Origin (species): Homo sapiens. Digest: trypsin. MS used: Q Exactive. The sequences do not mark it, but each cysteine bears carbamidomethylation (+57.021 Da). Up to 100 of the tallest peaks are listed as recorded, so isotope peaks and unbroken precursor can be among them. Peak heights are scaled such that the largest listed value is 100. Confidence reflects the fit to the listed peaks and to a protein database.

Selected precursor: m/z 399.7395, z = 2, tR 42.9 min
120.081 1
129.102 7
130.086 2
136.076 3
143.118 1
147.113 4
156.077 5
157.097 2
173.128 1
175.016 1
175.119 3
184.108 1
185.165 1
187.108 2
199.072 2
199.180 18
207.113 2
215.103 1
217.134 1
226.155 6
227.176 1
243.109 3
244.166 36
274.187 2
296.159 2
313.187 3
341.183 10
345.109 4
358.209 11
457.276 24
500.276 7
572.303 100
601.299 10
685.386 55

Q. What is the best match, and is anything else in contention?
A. LLDVNPK (99%)

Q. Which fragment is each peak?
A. y1 +K 147.113, y2 +P 244.166, y3 +N 358.209, y4 +V 457.276, y5 +D 572.303, y6 +L 685.386, b2 +LL 227.176, y1-H2O 129.102, y1-NH3 130.086, y2-H2O 226.155, y3-NH3 341.183, a2 199.180, int DV-CO 187.108, int DV 215.103

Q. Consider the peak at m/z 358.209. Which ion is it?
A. m/z 358.209 corresponds to y3, i.e. the last 3 residues (NPK), charge 1+.

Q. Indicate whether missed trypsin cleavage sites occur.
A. The peptide contains none.